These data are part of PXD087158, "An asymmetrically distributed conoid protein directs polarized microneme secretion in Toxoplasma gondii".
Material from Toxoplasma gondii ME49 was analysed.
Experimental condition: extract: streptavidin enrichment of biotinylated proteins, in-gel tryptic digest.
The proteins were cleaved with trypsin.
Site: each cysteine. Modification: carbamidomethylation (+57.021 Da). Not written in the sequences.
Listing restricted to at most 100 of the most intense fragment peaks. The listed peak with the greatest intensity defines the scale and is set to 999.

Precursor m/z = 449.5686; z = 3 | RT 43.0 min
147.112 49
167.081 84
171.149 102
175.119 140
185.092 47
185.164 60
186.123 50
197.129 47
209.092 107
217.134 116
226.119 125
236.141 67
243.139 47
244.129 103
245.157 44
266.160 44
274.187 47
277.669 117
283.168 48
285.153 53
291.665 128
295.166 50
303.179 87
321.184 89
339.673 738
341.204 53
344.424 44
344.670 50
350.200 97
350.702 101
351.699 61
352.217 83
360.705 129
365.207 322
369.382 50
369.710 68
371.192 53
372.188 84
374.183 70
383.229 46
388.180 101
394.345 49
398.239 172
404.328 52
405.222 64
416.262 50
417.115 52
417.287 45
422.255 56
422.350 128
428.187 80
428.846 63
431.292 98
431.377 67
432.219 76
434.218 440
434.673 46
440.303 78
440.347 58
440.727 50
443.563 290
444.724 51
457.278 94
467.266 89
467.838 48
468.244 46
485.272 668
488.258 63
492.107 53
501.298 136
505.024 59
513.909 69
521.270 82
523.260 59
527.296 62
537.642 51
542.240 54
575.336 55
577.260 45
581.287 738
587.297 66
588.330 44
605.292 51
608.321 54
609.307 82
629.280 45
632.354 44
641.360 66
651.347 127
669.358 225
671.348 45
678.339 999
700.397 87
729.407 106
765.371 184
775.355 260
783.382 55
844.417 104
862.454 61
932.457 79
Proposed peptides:
1. DKGALPSPFCVR (very strong)
Mods: only the fixed ones
Elemental formula: C59H95N17O17S
Calculated monoisotopic mass: 1345.6813 Da
Precursor error: +2.0 ppm
Backbone bonds with an ion: 9 of 11
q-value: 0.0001
From protein: Signal peptidase (TGME49_214090, S8EZH5)
Protein's organism: Toxoplasma gondii
Residues the ladder does not order: D1-K2, G3-A4
Explained peaks:
y5+: 678.34
y5++: 339.67
y4+: 581.29
b5+: 485.27
y3+: 434.22
precursor-H2O+++: 443.56
b7+: 669.36
y6+: 765.37
y1+: 175.12
b6++: 291.67
b7-H2O+: 651.35
b2-H2O+: 226.12
y7-H2O+: 844.42
b2+: 244.13
a5+: 457.28
b5-H2O+: 467.27
b4+: 372.19
int. PS-H2O: 167.08
y6-H2O++: 374.18
a7+: 641.36
y8++: 488.26
int. KG: 186.12
b5++: 243.14
int. PS: 185.09
y2+: 274.19
b5-NH3+: 468.24